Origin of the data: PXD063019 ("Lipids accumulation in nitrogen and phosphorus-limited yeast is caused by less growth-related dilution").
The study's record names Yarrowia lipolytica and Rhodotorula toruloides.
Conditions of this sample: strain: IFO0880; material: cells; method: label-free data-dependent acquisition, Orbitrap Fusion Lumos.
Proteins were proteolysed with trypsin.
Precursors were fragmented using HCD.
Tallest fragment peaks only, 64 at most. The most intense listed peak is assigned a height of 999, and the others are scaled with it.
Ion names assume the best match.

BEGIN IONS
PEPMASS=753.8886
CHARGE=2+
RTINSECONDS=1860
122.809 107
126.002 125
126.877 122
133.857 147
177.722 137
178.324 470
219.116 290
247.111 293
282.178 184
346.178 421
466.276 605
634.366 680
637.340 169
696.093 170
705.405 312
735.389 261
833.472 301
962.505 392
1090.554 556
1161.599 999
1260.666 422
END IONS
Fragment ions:
219.116	a2
247.111	b2
346.178	b3
466.276	y4
634.366	y6
705.405	y7
833.472	y8
962.505	y9
1090.554	y10
1161.599	y11
1260.666	y12
ID: M(ox)VVAQEQAPAPPPR, probability 0.99
Molecular formula: C65H107N19O20S
Calculated monoisotopic mass: 1505.7660 Da
Share of listed intensity explained: 74%
Backbone bonds with an ion: 8 of 13
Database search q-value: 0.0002
Order not fixed by the main ion series: M1-V2, P9-A10, P11-R14